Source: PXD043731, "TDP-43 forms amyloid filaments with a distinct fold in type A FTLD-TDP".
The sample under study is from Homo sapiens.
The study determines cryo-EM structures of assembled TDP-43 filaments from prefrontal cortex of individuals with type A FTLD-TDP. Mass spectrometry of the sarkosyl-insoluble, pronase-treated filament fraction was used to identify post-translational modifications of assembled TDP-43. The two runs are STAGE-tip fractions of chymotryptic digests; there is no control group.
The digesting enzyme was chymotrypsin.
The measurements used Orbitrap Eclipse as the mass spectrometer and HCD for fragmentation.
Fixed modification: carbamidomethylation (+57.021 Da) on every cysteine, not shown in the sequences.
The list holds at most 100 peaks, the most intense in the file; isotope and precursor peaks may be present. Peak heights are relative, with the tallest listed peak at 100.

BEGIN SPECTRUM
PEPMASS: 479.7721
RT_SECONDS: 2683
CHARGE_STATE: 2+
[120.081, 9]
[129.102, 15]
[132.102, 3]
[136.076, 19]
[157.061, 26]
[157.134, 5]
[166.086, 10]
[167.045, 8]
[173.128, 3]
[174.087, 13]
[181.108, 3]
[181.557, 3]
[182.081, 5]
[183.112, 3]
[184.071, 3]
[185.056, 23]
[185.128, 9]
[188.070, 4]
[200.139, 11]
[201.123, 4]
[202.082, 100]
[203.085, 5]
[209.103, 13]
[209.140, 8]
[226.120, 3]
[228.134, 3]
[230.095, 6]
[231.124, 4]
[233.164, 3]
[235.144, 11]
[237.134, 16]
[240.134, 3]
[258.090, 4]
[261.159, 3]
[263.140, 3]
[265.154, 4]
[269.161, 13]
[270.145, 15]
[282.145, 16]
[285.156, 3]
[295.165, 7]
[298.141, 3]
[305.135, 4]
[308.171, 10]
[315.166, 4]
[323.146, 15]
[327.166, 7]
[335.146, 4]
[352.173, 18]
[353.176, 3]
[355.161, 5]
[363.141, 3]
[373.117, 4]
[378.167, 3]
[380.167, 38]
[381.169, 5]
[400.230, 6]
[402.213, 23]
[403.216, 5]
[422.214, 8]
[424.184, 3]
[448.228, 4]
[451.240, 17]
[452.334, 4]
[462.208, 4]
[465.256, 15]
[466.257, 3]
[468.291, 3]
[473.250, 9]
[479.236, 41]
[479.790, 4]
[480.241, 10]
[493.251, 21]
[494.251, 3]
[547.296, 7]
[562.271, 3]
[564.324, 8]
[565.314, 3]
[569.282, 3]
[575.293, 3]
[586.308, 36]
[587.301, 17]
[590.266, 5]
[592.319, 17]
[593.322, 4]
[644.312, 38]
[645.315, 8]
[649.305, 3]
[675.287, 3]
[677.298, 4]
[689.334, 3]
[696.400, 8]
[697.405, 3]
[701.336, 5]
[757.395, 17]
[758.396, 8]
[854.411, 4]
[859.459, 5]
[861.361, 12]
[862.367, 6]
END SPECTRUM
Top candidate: VYDIAKHL (confidence 90%)
Modified residues: none
Precursor mass error: +1.3 ppm
Backbone bonds with an ion: 6 of 7
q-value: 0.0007
Assigned peaks: 136.076 is imm. Y; 269.161 is y2; 235.144 is a2; 696.400 is y6; 859.459 is y7; 132.102 is y1; 263.140 is b2; 468.291 is y4; 697.405 is y6 isotope; 378.167 is b3
Another precursor seems to contribute: SNLGNAHVF, 2+, precursor 479.74. Ions: 166.086 is y1; 202.082 is b2; 265.154 is y2; 315.166 is b3; 402.213 is y3; 473.250 is y4; 644.312 is y6; 757.395 is y7